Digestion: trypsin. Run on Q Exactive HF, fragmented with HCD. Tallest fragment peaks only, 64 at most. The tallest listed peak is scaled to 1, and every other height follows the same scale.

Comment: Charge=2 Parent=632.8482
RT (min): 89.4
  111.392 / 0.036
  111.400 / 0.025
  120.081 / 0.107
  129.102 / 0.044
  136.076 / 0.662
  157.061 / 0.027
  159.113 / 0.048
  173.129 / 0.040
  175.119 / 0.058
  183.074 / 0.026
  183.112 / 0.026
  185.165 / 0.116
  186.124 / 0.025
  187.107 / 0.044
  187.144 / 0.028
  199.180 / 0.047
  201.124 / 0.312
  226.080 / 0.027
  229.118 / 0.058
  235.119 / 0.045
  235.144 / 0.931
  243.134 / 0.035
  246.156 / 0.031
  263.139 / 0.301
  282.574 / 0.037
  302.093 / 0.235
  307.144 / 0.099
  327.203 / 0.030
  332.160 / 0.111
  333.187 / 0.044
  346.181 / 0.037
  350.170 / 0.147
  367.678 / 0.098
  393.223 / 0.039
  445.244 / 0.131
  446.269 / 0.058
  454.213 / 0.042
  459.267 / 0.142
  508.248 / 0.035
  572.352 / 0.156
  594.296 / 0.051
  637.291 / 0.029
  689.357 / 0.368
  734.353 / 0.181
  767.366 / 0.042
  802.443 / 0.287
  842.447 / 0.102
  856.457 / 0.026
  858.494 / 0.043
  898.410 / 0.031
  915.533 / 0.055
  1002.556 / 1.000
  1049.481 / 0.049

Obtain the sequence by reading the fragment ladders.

The precursor at m/z 632.8482 with charge 2+ has a neutral mass of 1263.682 Da.

The y ions, taken from the C-terminus, build up from water plus a proton (19.018):
y1 175.119: +156.101 = R
y2 246.156: +71.037 = A
y3 333.187: +87.031 = S
y4 446.269: +113.082 = L/I
y6 689.357: +243.088 = a gap that could be D + Q, or E + N, or G + W
y7 802.443: +113.086 = L/I
y8 915.533: +113.090 = L/I
y9 1002.556: +87.023 = S
Interval from the last y ion to the full peptide (MH+): 262.13 = a gap that could be V + Y

Stepping through the b ions from the N-terminus, beginning from a proton (1.007):
b2 263.139: +262.132 = a gap that could be V + Y
b3 350.170: +87.031 = S

Result: [gap 262.132]SLL[gap 243.088]LSAR, incomplete where a mass is shown. Read L as L or I.

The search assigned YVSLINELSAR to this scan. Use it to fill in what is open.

- YV: calculated 262.132, observed 262.132
- NE: calculated 243.086, observed 243.088
Its calculated mass is 1263.682 Da, and the precursor gives 1263.682.

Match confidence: 99%
Ion assignments: 1002.556 y9 | 235.144 a2 | 136.076 immonium Y | 689.357 y6 | 201.124 internal SL | 263.139 b2 | 802.443 y7 | 350.170 b3 | 445.244 b4-H2O | 332.160 b3-H2O | 175.119 y1 | 446.269 y4 | 915.533 y8 | 159.113 internal VS-CO | 333.187 y3 | 187.107 internal VS | 173.129 internal SL-CO | 243.134 internal EL | 246.156 y2 | 183.112 internal SL-H2O